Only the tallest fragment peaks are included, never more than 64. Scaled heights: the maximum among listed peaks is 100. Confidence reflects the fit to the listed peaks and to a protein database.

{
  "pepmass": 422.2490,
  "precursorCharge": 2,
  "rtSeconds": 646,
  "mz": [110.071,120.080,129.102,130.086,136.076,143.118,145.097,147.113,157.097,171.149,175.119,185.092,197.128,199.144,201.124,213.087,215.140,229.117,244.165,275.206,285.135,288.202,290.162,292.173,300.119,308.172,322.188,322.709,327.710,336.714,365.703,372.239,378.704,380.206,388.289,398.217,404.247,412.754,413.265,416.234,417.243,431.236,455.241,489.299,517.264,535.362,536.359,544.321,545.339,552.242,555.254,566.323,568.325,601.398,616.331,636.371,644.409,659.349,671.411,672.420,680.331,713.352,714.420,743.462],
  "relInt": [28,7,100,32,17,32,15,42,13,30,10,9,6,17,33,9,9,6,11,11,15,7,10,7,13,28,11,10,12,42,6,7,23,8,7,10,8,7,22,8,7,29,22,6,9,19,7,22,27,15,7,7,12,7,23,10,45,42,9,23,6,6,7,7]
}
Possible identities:
- TANTPVLK 90%
Error: -3.2 ppm | Matched intensity: 19% | Cleavages seen: 2 of 7 | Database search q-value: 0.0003 | From protein: Energy-dependent translational throttle protein EttA (ettA, F0RAF7) | Organism: Cellulophaga lytica | Measured neutral mass: 842.483 Da | Stretches of unproven order: T1-A2, N3-L7
Identified fragments: y(1)-18 at 129.102 | y(1)-17 at 130.086 | a(2) at 145.097 | y(1) at 147.113 | y(6) at 671.411
Likely also present: GIHFIKK (2+, m/z 421.76): y(2) at 275.206 | b(3) at 308.172 | y(3) at 388.289 | b(4) at 455.241 | y(4) at 535.362 | b(5) at 568.325 | y(5) at 672.420

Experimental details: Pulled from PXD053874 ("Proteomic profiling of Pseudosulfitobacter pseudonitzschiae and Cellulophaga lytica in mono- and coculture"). Organisms in this study: Cellulophaga lytica and Pseudosulfitobacter pseudonitzschiae. The peptides come from proteins digested with trypsin. Instrument = Orbitrap Exploris 480; fragmentation = HCD.